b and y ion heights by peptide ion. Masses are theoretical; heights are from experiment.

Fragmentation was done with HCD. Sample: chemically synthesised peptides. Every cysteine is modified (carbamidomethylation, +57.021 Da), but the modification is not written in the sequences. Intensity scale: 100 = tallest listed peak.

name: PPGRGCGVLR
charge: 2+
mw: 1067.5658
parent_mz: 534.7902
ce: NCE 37
m_z: [175.119,195.113,391.192,409.227,447.734,486.264,661.345,781.377,894.461]
h: [100.0,8.9,13.0,11.7,22.9,51.9,30.0,18.6,25.5]
annotation: ["y(1)","b(2)","b(8)++","y(7)++","b(9)++","y(9)++","y(6)","b(8)","b(9)"]

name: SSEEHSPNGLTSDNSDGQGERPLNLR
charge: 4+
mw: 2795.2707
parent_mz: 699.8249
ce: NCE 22
m_z: [304.114,384.746,433.157,434.675,447.901,463.186,477.778,485.915,519.728,524.257,553.268,570.252,570.318,586.950,612.383,613.768,624.645,627.831,643.652,657.247,714.017,728.369,771.819,785.882,829.398,831.729,868.343,874.727,874.743,879.922,925.365,936.464,964.975,1038.449,1139.496]
h: [3.0,0.7,1.1,2.4,0.7,14.7,2.6,1.6,32.0,1.7,11.2,29.5,6.2,44.8,0.9,3.1,4.5,16.5,1.4,5.3,1.3,35.3,4.0,46.0,99.2,1.2,5.3,4.9,4.9,100.0,17.2,2.8,3.0,20.0,4.8]
annotation: ["b(3)","y(6)++","b(4)","b(8)++","y(12)+++","b(9)++","y(8)++","y(13)+++","b(10)++","y(14)+++","y(15)+++","b(11)++","y(10)++","y(16)+++","y(5)","b(12)++","y(17)+++","y(11)++","y(18)+++","b(6)","y(20)+++","y(13)++","b(15)++","y(14)++","y(15)++","y(23)+++","b(8)","b(25)+++","y(24)+++","y(16)++","b(9)","y(17)++","y(18)++","b(10)","b(11)"]

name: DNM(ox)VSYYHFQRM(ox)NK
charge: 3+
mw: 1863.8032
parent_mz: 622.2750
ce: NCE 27
m_z: [147.113,230.077,261.156,377.113,420.213,476.181,488.743,564.292,570.274,651.806,692.351,695.322,744.856,818.374,839.419,976.478]
h: [0.9,12.1,0.7,25.0,2.9,2.8,4.1,0.9,10.0,11.4,1.1,100.0,63.5,28.4,2.7,2.1]
annotation: ["y(1)","b(2)","y(2)","b(3)","y(6)++","b(4)","y(7)++","y(4)","y(8)++","y(9)++","y(5)","y(10)++","y(11)++","y(12)++","y(6)","y(7)"]

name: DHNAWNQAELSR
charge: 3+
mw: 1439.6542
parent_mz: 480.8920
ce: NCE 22
m_z: [175.119,184.072,188.121,252.642,253.093,262.151,288.161,312.630,352.190,367.136,369.651,375.235,409.212,433.681,438.173,469.199,502.251,504.278,533.720,575.315,624.253,703.373,738.295,817.416,866.354,937.391,1066.434]
h: [3.5,0.4,0.7,1.6,4.0,13.4,5.6,20.2,5.6,3.3,27.5,43.1,6.8,48.3,44.5,22.2,0.9,100.0,2.2,82.6,25.7,14.5,17.2,3.7,9.9,2.4,1.2]
annotation: ["y(1)","b(3)++","y(3)++","y(4)++","b(2)","y(2)","y(5)++","b(5)++","y(6)++","b(3)","b(6)++","y(3)","y(7)++","b(7)++","b(4)","b(8)++","y(8)++","y(4)","b(9)++","y(5)","b(5)","y(6)","b(6)","y(7)","b(7)","b(8)","b(9)"]

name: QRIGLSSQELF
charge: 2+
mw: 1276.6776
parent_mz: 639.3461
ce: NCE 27
m_z: [166.086,279.170,285.167,435.743,500.265,556.807,568.357,655.389,742.421,999.522,1112.606]
h: [35.1,25.2,6.7,13.9,78.9,28.1,11.7,9.5,12.9,100.0,15.1]
annotation: ["y(1)","y(2)","b(2)","b(8)++","b(9)++","b(10)++","b(5)","b(6)","b(7)","b(9)","b(10)"]

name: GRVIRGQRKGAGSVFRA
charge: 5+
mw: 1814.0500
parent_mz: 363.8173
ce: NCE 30
m_z: [197.116,214.130,246.156,291.695,313.198,370.232,384.235,393.224,393.911,412.918,441.929,462.286,474.952,492.293]
h: [1.7,1.4,12.9,1.8,1.6,1.7,2.7,100.0,3.9,21.4,32.3,4.1,1.5,8.8]
annotation: ["y(3)++","b(2)","y(2)","b(5)++","b(3)","b(10)+++","b(7)++","y(3)","b(11)+++","b(12)+++","b(13)+++","b(8)++","b(14)+++","y(4)"]

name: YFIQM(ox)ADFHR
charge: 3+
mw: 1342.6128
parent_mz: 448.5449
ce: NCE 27
m_z: [156.593,175.119,230.127,287.640,311.139,312.178,323.159,396.677,424.223,459.246,460.706,517.248,552.282,574.273,590.782,645.310,699.317,792.346,920.404]
h: [1.6,24.4,14.4,2.1,51.0,20.7,3.8,18.1,4.7,41.5,49.7,100.0,6.6,33.9,49.0,51.1,2.2,69.3,25.4]
annotation: ["y(2)++","y(1)","y(3)++","y(4)++","b(2)","y(2)","y(5)++","y(6)++","b(3)","y(3)","y(7)++","y(8)++","b(4)","y(4)","y(9)++","y(5)","b(5)","y(6)","y(7)"]

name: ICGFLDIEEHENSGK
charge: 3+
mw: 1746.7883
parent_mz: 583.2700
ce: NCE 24
m_z: [147.113,204.134,274.122,291.166,331.143,336.159,400.680,405.209,465.202,478.212,521.744,534.252,579.257,591.296,607.779,635.799,671.311,672.300,706.323,709.333,729.322,737.844,772.838,800.353,801.349,817.859,819.407,929.396,948.450,1042.480,1157.507,1270.591]
h: [1.2,1.1,20.8,1.2,2.5,0.9,1.3,1.8,0.9,1.8,6.8,2.1,6.3,0.4,0.2,12.1,3.6,0.9,2.6,7.4,2.8,100.0,0.4,3.4,1.0,57.1,0.5,4.7,0.2,2.1,3.6,1.3]
annotation: ["y(1)","y(2)","b(2)","y(3)","b(3)","y(6)++","y(7)++","y(4)","y(8)++","b(4)","y(9)++","y(5)","y(10)++","b(5)","b(10)++","y(11)++","y(6)","b(11)++","b(6)","y(12)++","b(12)++","y(13)++","b(13)++","y(7)","b(14)++","y(14)++","b(7)","y(8)","b(8)","y(9)","y(10)","y(11)"]

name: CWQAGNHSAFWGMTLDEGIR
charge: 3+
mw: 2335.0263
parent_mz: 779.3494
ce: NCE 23
m_z: [175.119,345.224,347.117,475.176,506.706,580.241,589.287,589.294,673.280,701.791,767.311,803.426,817.835,895.918,931.436,934.466,991.488,995.465,1012.405,1159.474,1177.567]
h: [12.1,11.2,30.2,10.3,9.3,24.7,70.4,70.4,27.6,78.0,43.9,81.8,28.7,29.3,32.3,42.1,100.0,55.7,10.8,29.5,24.6]
annotation: ["y(1)","y(3)","b(2)","b(3)","b(9)++","b(10)++","y(10)++","y(5)","b(11)++","b(12)++","b(13)++","y(7)","b(14)++","y(16)++","y(17)++","y(8)","y(9)","y(18)++","b(9)","b(10)","y(10)"]

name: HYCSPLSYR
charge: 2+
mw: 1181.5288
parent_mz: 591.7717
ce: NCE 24
m_z: [175.119,301.130,338.182,425.214,461.160,523.242,548.192,635.351,722.383,758.329,845.361,882.414,1008.424,1045.477]
h: [4.9,68.7,1.0,2.2,6.0,11.4,5.6,11.5,23.1,2.5,2.0,100.0,3.6,52.1]
annotation: ["y(1)","b(2)","y(2)","y(3)","b(3)","y(8)++","b(4)","y(5)","y(6)","b(6)","b(7)","y(7)","b(8)","y(8)"]